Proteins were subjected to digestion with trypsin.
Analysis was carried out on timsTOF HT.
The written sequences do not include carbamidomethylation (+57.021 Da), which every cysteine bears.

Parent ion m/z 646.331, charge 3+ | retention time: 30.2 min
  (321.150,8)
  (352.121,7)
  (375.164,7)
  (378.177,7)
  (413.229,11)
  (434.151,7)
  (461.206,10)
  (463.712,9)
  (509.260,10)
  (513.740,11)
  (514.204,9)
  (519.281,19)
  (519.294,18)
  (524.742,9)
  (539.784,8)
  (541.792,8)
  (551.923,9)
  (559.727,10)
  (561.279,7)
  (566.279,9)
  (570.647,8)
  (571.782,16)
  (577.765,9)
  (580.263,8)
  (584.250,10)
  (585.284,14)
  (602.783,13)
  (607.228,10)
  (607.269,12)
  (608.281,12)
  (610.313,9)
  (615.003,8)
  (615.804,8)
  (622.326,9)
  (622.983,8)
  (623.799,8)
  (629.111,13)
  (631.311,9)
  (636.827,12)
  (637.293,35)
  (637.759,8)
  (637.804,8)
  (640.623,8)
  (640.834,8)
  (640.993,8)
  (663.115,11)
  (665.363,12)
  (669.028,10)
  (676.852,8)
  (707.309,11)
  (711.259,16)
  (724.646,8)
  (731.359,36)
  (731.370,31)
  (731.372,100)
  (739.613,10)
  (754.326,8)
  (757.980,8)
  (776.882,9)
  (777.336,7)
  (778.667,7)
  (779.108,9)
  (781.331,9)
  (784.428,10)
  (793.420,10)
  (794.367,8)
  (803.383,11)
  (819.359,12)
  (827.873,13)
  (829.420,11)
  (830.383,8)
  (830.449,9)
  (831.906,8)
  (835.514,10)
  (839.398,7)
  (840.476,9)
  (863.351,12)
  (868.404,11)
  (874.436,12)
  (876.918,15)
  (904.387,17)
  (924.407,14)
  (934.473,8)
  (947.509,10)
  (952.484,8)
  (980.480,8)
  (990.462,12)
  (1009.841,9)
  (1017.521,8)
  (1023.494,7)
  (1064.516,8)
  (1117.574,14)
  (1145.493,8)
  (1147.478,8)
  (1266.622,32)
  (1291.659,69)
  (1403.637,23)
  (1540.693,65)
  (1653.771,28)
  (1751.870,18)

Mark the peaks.
519.29 [y4], 731.37 [y6 +PD], 830.45 [y7 +V], 990.46 [y8 +C], 1403.64 [y11 +SYY], 1540.69 [y12 +H], 1653.77 [y13 +L], 876.92 [y14(2+) +V], 784.43 [b7], 947.51 [b8 +Y], 868.40 [y14-17(2+)], 829.42 [b14-18(2+)]

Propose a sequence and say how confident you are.
AIVLHSYYCVPDKESR
Probability correct: 0.99

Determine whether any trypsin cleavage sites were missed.
Yes: after K13 (1 in all).

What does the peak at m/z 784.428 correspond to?
That's b7 at m/z 784.428, in other words the first 7 residues (AIVLHSY), charge 1+.